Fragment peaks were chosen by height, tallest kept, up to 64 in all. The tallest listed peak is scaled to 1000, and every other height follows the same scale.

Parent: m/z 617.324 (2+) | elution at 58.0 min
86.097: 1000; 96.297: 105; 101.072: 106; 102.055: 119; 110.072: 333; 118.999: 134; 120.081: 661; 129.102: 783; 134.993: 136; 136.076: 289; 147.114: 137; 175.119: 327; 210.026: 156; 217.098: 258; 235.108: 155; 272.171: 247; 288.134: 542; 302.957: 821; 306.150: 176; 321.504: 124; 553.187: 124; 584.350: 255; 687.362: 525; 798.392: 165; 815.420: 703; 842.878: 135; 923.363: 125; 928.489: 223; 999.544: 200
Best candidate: FSAIQCAAAVPR
Reliability: 99%
Calculated mass: 1232.6336 Da; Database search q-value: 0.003; Source protein: DNA polymerase delta subunit 3 (POLD3, Q15054); Location: 132-143; Organism: Homo sapiens; Residues the ladder does not order: F1-S2, A7-V10
Ion assignments: y1 +R (175.119), y2 +P (272.171), y6 (584.350), y7 +C (687.362), y8 +Q (815.420), y9 +I (928.489), y10 +A (999.544), b2 +FS (235.108), b3 +A (306.150), y8-NH3 (798.392), b2-H2O (217.098), b3-H2O (288.134), Imm-L/I (86.097), Imm-Q (101.072), Imm-F (120.081)

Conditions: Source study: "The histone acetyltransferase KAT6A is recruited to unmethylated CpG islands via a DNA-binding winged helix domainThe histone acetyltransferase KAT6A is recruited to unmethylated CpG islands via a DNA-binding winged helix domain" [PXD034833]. Organism of origin: Homo sapiens. Experimental condition: strain: HEK293; material: cells; extract: FLAG immunoprecipitation. The protein sample was treated with trypsin for digestion. MS2 spectra: HCD, acquired on Q Exactive HF.